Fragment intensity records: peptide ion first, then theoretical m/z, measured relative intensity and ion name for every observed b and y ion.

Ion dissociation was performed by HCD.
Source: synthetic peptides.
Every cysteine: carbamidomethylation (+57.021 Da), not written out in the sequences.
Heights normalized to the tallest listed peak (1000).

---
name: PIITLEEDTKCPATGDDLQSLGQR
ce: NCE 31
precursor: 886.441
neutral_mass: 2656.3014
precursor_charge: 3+
mz_array: [175.12, 211.14, 303.18, 324.23, 360.20, 425.28, 538.36, 560.32, 667.40, 679.34, 688.37, 759.35, 796.45, 801.46, 823.40, 873.93, 911.47, 916.48, 931.44, 995.96, 1031.51, 1060.48, 1088.53, 1117.02, 1167.55, 1189.58, 1224.09, 1260.62, 1300.65, 1357.67, 1517.70]
intensity_array: [166, 1000, 36, 260, 168, 171, 61, 168, 65, 132, 105, 94, 76, 179, 41, 246, 80, 200, 109, 102, 105, 205, 315, 118, 377, 268, 295, 77, 69, 634, 191]
annotation: ["y1", "b2", "y2", "b3", "y3", "b4", "b5", "y5", "b6", "y13 2+", "y6", "y14 2+", "b7", "y7", "y15 2+", "y16 2+", "b8", "y8", "y17 2+", "y18 2+", "y9", "y19 2+", "y10", "y20 2+", "y21 2+", "y11", "y22 2+", "y12", "b11", "y13", "y14"]

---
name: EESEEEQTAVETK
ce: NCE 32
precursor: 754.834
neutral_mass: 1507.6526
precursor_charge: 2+
mz_array: [147.11, 248.16, 259.09, 346.12, 377.20, 475.17, 476.27, 547.31, 604.21, 648.36, 733.25, 776.41, 905.46, 1034.50, 1163.54, 1250.57]
intensity_array: [294, 1000, 947, 476, 825, 207, 734, 708, 69, 923, 53, 583, 958, 945, 274, 743]
annotation: ["y1", "y2", "b2", "b3", "y3", "b4", "y4", "y5", "b5", "y6", "b6", "y7", "y8", "y9", "y10", "y11"]

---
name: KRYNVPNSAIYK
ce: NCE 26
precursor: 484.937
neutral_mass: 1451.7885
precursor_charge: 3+
mz_array: [147.11, 281.66, 291.17, 310.18, 331.19, 379.72, 396.72, 423.26, 436.74, 446.25, 448.27, 480.26, 494.30, 515.78, 562.31, 572.32, 581.33, 653.85, 661.38, 662.85, 695.37, 792.43, 891.49, 1030.54, 1143.63]
intensity_array: [99, 40, 8, 117, 372, 78, 688, 57, 51, 24, 10, 22, 64, 150, 130, 142, 165, 68, 399, 46, 249, 1000, 11, 17, 14]
annotation: ["y1", "b4 2+", "y5 2+", "y2", "b5 2+", "b6 2+", "y7 2+", "y3", "b7 2+", "y8 2+", "b3", "b8 2+", "y4", "b9 2+", "b4", "b10 2+", "y5", "b11 2+", "b5", "y11 2+", "y6", "y7", "y8", "b9", "b10"]

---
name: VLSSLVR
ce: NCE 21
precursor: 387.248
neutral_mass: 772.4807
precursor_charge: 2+
mz_array: [175.12, 213.16, 274.19, 281.17, 300.19, 337.71, 387.27, 474.30, 500.31, 561.34, 674.42]
intensity_array: [30, 242, 14, 7, 16, 18, 1000, 59, 1, 960, 130]
annotation: ["y1", "b2", "y2", "y5 2+", "b3", "y6 2+", "y3", "y4", "b5", "y5", "y6"]

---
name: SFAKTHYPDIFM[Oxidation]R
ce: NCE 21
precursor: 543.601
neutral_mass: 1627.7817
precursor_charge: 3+
mz_array: [175.12, 235.11, 306.14, 336.68, 397.70, 418.21, 466.73, 469.22, 479.23, 524.25, 547.76, 580.79, 582.31, 598.28, 654.32, 662.33, 672.35, 697.33, 697.85, 771.38, 794.39, 835.41, 957.45]
intensity_array: [15, 160, 42, 108, 1000, 608, 19, 55, 284, 115, 18, 27, 95, 86, 48, 113, 325, 62, 710, 23, 652, 388, 19]
annotation: ["y1", "b2", "b3", "b6 2+", "y6 2+", "b7 2+", "b8 2+", "y3", "y7 2+", "b9 2+", "y8 2+", "b10 2+", "y4", "y9 2+", "b11 2+", "y10 2+", "b6", "y5", "y11 2+", "y12 2+", "y6", "b7", "y7"]

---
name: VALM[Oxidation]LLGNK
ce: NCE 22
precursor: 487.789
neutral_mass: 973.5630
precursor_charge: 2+
mz_array: [147.11, 171.11, 284.20, 318.18, 402.74, 431.26, 438.25, 544.35, 657.40, 691.38, 804.46, 875.50]
intensity_array: [76, 448, 143, 316, 1000, 154, 217, 217, 105, 343, 601, 319]
annotation: ["y1", "b2", "b3", "y3", "y7 2+", "y4", "y8 2+", "y5", "b6", "y6", "y7", "y8"]

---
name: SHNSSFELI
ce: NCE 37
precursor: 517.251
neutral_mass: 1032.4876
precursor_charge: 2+
mz_array: [132.10, 225.10, 245.19, 339.14, 426.17, 513.21, 660.27, 789.32]
intensity_array: [1000, 692, 323, 281, 235, 232, 330, 467]
annotation: ["y1", "b2", "y2", "b3", "b4", "b5", "b6", "b7"]

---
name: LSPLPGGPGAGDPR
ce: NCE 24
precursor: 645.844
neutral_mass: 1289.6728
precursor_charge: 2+
mz_array: [175.12, 201.12, 272.17, 298.18, 335.17, 363.68, 387.20, 411.26, 440.72, 444.22, 497.26, 508.31, 515.26, 545.79, 565.33, 572.28, 589.30, 622.36, 669.33, 726.35, 776.43, 783.37, 847.47, 880.43, 904.49, 993.51, 1019.52, 1090.56, 1177.60]
intensity_array: [6, 41, 1000, 150, 2, 1, 2, 197, 440, 11, 11, 14, 3, 633, 10, 3, 77, 22, 37, 20, 2, 34, 9, 721, 2, 19, 141, 44, 2]
annotation: ["y1", "b2", "y2", "b3", "y7 2+", "y8 2+", "y3", "b4", "y10 2+", "y4", "y11 2+", "b5", "y5", "y12 2+", "b6", "y6", "y13 2+", "b7", "y7", "y8", "b9", "y9", "b10", "y10", "b11", "y11", "b12", "y12", "y13"]

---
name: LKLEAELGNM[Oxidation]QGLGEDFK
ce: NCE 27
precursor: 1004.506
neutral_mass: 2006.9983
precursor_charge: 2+
mz_array: [147.11, 242.19, 294.18, 355.27, 409.21, 484.31, 538.25, 555.35, 595.27, 662.81, 684.39, 708.36, 762.85, 765.38, 797.48, 800.41, 854.50, 857.92, 883.92, 893.44, 931.45, 947.96, 968.54, 1040.47, 1115.58, 1154.51, 1211.54, 1243.64, 1300.66, 1324.62, 1413.74, 1453.66, 1470.76, 1524.70, 1599.80, 1653.74, 1714.83, 1766.83, 1861.90]
intensity_array: [112, 432, 857, 233, 274, 246, 90, 245, 622, 47, 516, 141, 29, 423, 621, 29, 142, 100, 135, 176, 66, 142, 112, 146, 96, 193, 1000, 150, 66, 545, 165, 284, 37, 309, 79, 313, 278, 214, 36]
annotation: ["y1", "b2", "y2", "b3", "y3", "b4", "y4", "b5", "y5", "y12 2+", "b6", "y6", "y14 2+", "y7", "b7", "b15 2+", "b8", "b16 2+", "y16 2+", "y8", "b17 2+", "y17 2+", "b9", "y9", "b10", "y10", "y11", "b11", "b12", "y12", "b13", "y13", "b14", "y14", "b15", "y15", "b16", "y16", "b17"]

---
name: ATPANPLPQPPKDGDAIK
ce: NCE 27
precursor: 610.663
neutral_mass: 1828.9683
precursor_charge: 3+
mz_array: [147.11, 173.09, 260.20, 270.14, 331.23, 341.18, 455.22, 470.76, 503.28, 583.31, 618.31, 639.86, 688.38, 692.86, 745.40, 746.40, 780.92, 829.45, 843.46, 940.51, 1068.57, 1084.58, 1165.62, 1278.71, 1375.76]
intensity_array: [82, 146, 13, 29, 58, 32, 45, 179, 33, 529, 15, 95, 1000, 7, 484, 48, 188, 572, 40, 225, 6, 15, 172, 9, 18]
annotation: ["y1", "b2", "y2", "b3", "y3", "b4", "b5", "y9 2+", "y5", "y11 2+", "y6", "y12 2+", "y13 2+", "b14 2+", "y14 2+", "y7", "y15 2+", "y16 2+", "y8", "y9", "y10", "b11", "y11", "y12", "y13"]

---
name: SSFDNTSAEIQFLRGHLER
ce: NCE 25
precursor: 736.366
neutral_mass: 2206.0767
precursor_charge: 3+
mz_array: [175.07, 175.12, 322.14, 437.17, 514.29, 551.21, 578.32, 611.33, 634.86, 652.26, 699.39, 734.90, 778.42, 828.94, 885.97, 943.48, 1017.01, 1060.53]
intensity_array: [129, 60, 26, 93, 32, 22, 68, 18, 132, 48, 173, 363, 1000, 548, 652, 863, 327, 27]
annotation: ["b2", "y1", "b3", "b4", "y8 2+", "b5", "y9 2+", "y5", "y10 2+", "b6", "y11 2+", "y12 2+", "y13 2+", "y14 2+", "y15 2+", "y16 2+", "y17 2+", "y18 2+"]

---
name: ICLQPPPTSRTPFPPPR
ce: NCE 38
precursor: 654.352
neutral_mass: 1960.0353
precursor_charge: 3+
mz_array: [175.12, 272.17, 274.12, 369.22, 387.21, 466.28, 515.26, 527.79, 578.32, 626.84, 675.37, 710.40, 723.90, 787.93, 811.45, 844.47, 924.48, 1150.60, 1252.68, 1349.73]
intensity_array: [49, 17, 474, 25, 72, 97, 4, 16, 17, 134, 302, 76, 1000, 68, 44, 138, 30, 4, 15, 7]
annotation: ["y1", "y2", "b2", "y3", "b3", "y4", "b4", "y9 2+", "y10 2+", "y11 2+", "y12 2+", "y6", "y13 2+", "y14 2+", "y7", "y15 2+", "y16 2+", "b10", "y11", "y12"]